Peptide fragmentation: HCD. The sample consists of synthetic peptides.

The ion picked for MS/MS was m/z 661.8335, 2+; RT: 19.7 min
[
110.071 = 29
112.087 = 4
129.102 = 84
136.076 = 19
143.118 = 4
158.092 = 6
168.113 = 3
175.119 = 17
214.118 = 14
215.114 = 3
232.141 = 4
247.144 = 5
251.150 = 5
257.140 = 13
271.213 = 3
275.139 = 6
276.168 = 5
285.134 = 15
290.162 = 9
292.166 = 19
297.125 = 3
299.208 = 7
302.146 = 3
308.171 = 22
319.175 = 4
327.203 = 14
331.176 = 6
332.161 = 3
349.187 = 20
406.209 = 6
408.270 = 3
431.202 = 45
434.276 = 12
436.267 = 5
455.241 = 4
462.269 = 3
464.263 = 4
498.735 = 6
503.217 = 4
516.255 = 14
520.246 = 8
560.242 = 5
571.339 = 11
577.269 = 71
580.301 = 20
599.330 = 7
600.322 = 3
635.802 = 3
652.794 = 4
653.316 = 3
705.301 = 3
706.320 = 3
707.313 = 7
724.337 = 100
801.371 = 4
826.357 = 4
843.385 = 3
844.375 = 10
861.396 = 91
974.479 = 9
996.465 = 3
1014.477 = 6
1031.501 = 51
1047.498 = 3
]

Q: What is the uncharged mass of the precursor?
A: A neutral mass of 1321.652 Da follows from (m/z − 1.00728) × 2.

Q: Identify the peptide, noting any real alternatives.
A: YKGIHFGNSSGR
Reliability: almost certain, 99%
Competing matches: none

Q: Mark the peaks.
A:
- 110.071: immonium H
- 112.087: immonium R-NH3
- 136.076: immonium Y
- 158.092: y1-NH3
- 175.119: y1
- 215.114: y2-NH3
- 232.141: y2
- 251.150: internal IH
- 257.140: internal HF-CO
- 275.139: b2-NH3
- 285.134: internal HF
- 292.166: b2
- 299.208: internal KGI
- 302.146: y3-NH3
- 308.171: internal GIH
- 319.175: y3
- 331.176: b3-H2O
- 332.161: b3-NH3
- 349.187: b3
- 431.202: y8²⁺
- 434.276: a4
- 436.267: internal KGIH
- 455.241: internal GIHF
- 462.269: b4
- 503.217: y5-NH3
- 516.255: y10²⁺
- 520.246: y5
- 560.242: y6-NH3
- 571.339: a5
- 577.269: y6
- 580.301: y11²⁺
- 599.330: b5
- 653.316: parent-NH3²⁺
- 706.320: y7-H2O
- 707.313: y7-NH3
- 724.337: y7
- 843.385: y8-H2O
- 844.375: y8-NH3
- 861.396: y8
- 974.479: y9
- 1014.477: y10-NH3
- 1031.501: y10